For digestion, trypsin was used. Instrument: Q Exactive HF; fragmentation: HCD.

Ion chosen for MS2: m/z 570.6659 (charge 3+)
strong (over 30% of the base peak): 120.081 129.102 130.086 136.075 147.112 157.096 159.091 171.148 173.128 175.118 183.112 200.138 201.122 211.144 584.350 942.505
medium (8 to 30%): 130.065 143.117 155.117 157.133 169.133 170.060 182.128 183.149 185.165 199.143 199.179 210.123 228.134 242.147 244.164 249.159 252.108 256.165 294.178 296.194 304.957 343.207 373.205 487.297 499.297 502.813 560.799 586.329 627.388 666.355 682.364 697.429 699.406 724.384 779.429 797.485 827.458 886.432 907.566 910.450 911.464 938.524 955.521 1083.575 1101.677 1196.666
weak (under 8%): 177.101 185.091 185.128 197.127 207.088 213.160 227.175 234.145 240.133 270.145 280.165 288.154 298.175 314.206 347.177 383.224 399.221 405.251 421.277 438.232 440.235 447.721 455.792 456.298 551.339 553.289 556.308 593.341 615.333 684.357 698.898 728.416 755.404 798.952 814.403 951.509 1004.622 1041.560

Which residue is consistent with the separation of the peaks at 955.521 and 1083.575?
The spacing of 128.054 matches glutamine (Q), whose residue mass is 128.059.

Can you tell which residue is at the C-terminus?
Lysine [K].

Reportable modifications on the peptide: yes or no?
No modification to report.

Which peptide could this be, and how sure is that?
ISLSILQQQLGRPEK, probability 99%

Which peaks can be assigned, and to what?
- 147.112: y1 +K
- 373.205: y3 +PE
- 586.329: y5 +GR
- 699.406: y6 +L
- 827.458: y7 +Q
- 955.521: y8 +Q
- 1083.575: y9 +Q
- 1196.666: y10 +L
- 698.898: y12²⁺ +SI
- 798.952: y14²⁺ +SL
- 201.122: b2 +IS
- 314.206: b3 +L
- 129.102: y1-H2O
- 130.086: y1-NH3
- 130.065: y2-NH3²⁺
- 183.112: b2-H2O
- 296.194: b3-H2O
- 383.224: b4-H2O
- 173.128: a2
- 270.145: internal SLS-H2O
- 288.154: internal SLS

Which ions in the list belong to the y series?
y1, y3, y5, y6, y7, y8, y9, y10, y12 and y14.